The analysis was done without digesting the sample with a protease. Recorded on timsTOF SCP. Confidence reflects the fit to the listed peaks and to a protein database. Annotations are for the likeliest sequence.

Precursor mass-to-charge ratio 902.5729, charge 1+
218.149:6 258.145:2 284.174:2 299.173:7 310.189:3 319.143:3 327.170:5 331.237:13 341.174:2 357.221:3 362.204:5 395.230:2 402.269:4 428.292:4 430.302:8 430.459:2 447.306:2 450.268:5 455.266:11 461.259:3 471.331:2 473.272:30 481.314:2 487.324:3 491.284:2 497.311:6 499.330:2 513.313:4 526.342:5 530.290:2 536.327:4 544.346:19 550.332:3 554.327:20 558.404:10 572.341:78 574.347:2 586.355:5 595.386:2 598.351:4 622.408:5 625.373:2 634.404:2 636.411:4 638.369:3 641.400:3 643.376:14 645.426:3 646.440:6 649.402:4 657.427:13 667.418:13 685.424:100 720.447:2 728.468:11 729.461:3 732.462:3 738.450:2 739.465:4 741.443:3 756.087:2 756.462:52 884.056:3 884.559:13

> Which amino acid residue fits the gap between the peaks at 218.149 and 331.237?
Delta = 113.088; match: leucine or isoleucine (L/I) (residue mass 113.084).

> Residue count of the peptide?
It contains 9 residues.

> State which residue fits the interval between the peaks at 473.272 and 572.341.
The interval measures 99.069 and matches valine (V), residue mass 99.068.

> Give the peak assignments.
{"218.149": "y2", "258.145": "b3", "327.170": "b4-H2O", "331.237": "y3", "428.292": "SKVL internal", "430.302": "y4", "455.266": "b5-H2O", "473.272": "b5", "544.346": "a6", "554.327": "b6-H2O", "572.341": "b6", "645.426": "y6", "657.427": "a7", "667.418": "b7-H2O", "685.424": "b7", "728.468": "a8", "729.461": "a8 isotope", "732.462": "y7", "738.450": "b8-H2O", "756.462": "b8", "884.559": "precursor-H2O"}

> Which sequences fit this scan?
1. LGSSKVLAK, probability 99%